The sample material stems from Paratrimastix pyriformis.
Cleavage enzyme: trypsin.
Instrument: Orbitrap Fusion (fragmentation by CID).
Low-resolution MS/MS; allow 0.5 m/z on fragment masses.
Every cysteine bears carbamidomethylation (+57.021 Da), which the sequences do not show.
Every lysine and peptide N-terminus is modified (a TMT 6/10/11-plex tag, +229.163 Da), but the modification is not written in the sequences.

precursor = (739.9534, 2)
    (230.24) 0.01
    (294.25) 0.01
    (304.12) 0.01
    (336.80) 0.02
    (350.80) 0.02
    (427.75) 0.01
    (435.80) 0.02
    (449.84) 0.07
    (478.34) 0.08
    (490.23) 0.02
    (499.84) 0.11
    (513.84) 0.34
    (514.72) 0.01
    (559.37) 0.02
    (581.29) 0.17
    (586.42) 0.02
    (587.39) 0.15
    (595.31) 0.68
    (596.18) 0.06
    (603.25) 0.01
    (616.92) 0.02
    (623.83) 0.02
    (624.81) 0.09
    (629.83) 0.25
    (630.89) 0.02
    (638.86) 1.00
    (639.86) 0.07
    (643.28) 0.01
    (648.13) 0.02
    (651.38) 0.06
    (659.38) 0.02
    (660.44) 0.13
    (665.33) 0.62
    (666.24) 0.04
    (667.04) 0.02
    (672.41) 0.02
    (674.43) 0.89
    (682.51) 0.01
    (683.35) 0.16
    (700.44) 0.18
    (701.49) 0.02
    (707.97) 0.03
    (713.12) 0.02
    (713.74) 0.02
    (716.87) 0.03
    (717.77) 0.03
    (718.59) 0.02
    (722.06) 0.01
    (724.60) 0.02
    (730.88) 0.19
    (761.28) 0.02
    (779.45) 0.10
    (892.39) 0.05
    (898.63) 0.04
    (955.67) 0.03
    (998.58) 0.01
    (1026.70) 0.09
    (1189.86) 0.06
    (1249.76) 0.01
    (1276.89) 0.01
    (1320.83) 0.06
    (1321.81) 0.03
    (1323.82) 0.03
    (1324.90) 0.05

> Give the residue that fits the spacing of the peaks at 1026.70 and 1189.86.
A residue mass of 163.06, that of tyrosine (Y), matches the observed gap of 163.16.

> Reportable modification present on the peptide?
No, nothing to report.

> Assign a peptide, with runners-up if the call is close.
#1 KLPTGAYSAI [99%]

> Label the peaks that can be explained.
638.86 → b8²⁺
674.43 → b9²⁺
595.31 → b7²⁺
513.84 → b6²⁺
629.83 → b8-H2O²⁺
730.88 → precursor-H2O²⁺
700.44 → b2
581.29 → y6
683.35 → b2-NH3
587.39 → b1
779.45 → y8 or b3-H2O
1026.70 → b6
478.34 → b5²⁺
1189.86 → b7
892.39 → y9
898.63 → b4
955.67 → b5
672.41 → a2
559.37 → a1
701.49 → b2+i

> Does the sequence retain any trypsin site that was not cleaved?
The number of missed sites is 1: after K1.

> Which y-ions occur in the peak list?
y6 and y9.